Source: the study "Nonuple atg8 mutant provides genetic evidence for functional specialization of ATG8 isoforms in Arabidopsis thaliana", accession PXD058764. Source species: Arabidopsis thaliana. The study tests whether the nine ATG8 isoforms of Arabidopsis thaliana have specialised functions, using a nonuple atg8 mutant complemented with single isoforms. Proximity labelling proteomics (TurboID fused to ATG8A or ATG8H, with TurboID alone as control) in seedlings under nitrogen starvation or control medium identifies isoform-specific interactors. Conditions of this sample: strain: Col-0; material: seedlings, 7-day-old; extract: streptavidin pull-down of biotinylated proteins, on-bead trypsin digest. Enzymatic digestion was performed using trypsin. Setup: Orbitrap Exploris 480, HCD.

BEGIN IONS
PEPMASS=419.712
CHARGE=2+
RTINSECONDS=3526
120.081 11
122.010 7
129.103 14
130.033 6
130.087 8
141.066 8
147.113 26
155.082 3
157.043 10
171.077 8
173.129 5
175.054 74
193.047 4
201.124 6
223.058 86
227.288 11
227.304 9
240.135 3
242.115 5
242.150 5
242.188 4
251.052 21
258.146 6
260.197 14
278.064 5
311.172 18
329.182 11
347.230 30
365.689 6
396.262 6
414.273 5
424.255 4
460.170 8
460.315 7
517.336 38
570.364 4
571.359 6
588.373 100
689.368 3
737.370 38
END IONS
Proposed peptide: TC(+45.99)AGISLK, uncertain; else TC(+45.99)AGLSLK, uncertain
Explained peaks for the leading candidate: [(588.373, "y6"), (223.058, "a2"), (737.370, "y7"), (517.336, "y5"), (347.230, "y3"), (147.113, "y1"), (251.052, "b2"), (260.197, "y2"), (129.103, "y1-H2O"), (329.182, "int(AGIS)"), (130.087, "y1-NH3"), (460.315, "y4"), (201.124, "int(IS)"), (258.146, "int(GIS)"), (242.150, "int(AGI)"), (173.129, "int(IS-CO)"), (278.064, "int(C(+45.99)AG)"), (570.364, "y6-H2O"), (242.188, "y2-H2O"), (240.135, "int(GIS-H2O)")]